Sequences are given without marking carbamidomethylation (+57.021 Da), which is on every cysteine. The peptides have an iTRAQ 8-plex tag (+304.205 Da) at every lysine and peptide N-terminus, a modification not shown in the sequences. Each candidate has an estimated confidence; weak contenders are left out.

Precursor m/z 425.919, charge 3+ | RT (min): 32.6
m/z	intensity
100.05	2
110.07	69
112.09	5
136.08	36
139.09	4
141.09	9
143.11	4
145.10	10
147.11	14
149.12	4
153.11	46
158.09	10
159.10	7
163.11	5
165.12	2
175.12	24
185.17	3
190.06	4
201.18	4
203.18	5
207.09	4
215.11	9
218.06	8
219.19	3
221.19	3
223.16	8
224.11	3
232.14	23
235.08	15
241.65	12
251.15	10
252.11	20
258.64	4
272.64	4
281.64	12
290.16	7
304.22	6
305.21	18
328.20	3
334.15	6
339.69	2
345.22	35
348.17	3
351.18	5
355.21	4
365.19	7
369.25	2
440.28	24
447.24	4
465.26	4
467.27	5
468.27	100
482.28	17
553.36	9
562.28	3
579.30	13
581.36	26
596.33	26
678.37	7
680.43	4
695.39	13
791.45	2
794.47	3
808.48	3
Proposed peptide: YLVNHLGR
Certainty: high
Alternative assignments: none
PTMs: only the fixed ones | Calculated monoisotopic mass: 1274.7402 Da | Explained intensity: 70% | Cleavages seen: 7 of 7 | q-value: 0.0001 | Species: Capra hircus | Observed mass: 1274.735 Da
Assignments: immonium H = 110.07, immonium R-NH3 = 112.09, immonium Y = 136.08, y(1)-NH3 = 158.09, y(1) = 175.12, y(2)-NH3 = 215.11, int(HL-CO) = 223.16, int(NH-CO) = 224.11, y(2) = 232.14, y(4) 2+ = 241.65, int(HL) = 251.15, int(NH) = 252.11, y(5)-NH3 2+ = 290.16, y(3)-NH3 = 328.20, y(6)-NH3 2+ = 339.69, y(3) = 345.22, int(VNH) = 351.18, int(NHL) = 365.19, a(1) = 440.28, y(4)-NH3 = 465.26, b(1) = 468.27, y(4) = 482.28, a(2) = 553.36, y(5)-NH3 = 579.30, b(2) = 581.36, y(5) = 596.33, y(6)-NH3 = 678.37, b(3) = 680.43, y(6) = 695.39, y(7)-NH3 = 791.45, b(4) = 794.47, y(7) = 808.48

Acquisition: Organism(s): Capra hircus. Sample conditions: strain: Anhui white goat; material: ovary; itraq mix: prepubertal and pubertal ovaries. Peptides were generated by digestion with trypsin. Mass spectrometer used: Q Exactive HF.